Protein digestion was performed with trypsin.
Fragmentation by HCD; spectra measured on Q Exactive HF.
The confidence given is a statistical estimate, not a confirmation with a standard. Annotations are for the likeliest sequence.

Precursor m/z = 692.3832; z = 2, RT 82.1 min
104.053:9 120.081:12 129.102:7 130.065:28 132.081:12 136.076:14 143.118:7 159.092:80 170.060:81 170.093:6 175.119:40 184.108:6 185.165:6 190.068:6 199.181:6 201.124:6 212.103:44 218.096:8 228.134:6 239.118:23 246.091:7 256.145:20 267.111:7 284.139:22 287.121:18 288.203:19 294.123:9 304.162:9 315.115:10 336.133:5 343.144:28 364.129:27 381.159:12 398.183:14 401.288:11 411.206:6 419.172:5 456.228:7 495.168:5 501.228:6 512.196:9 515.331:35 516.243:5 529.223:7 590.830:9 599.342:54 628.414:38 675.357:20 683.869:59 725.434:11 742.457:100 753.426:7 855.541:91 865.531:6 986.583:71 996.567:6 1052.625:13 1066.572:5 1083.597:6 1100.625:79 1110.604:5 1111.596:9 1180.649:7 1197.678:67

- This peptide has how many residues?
  A total of 11 residues.

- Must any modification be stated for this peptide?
  The answer is no.

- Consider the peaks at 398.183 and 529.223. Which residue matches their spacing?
  For a gap of 131.040, the match is methionine (M), with residue mass 131.040.

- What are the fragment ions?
  742.457 = y6 | 855.541 = y7 | 159.092 = imm(W) | 1100.625 = y9 | 986.583 = y8 | 1197.678 = y10 | 683.869 = precursor-NH3++ | 599.342 = y10++ | 212.103 = int PN | 175.119 = y1 | 628.414 = y5 | 515.331 = y4 | 343.144 = int PNM | 284.139 = b2 | 256.145 = a2 | 288.203 = y2 | 398.183 = b3 | 381.159 = b3-NH3 | 725.434 = y6-NH3 | 401.288 = y3 | 512.196 = b4-NH3 | 104.053 = imm(M) | 590.830 = y10-NH3++ | 218.096 = int NM-CO | 456.228 = int PNML | 529.223 = b4 | 1180.649 = y10-NH3 | 246.091 = int NM | 1083.597 = y9-NH3 | 228.134 = int LN | 501.228 = a4 | 184.108 = int PN-CO

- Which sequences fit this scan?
  WPNMLNLNILR
Estimated confidence: 0.99

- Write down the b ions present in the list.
  b2, b3 and b4.

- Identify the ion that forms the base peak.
  The ion y6 gives the peak at m/z 742.457; it corresponds to the last 6 residues (NLNILR), charge 1+.

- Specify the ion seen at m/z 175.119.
  What appears at m/z 175.119 is y1, namely the last residue (R), charge 1+.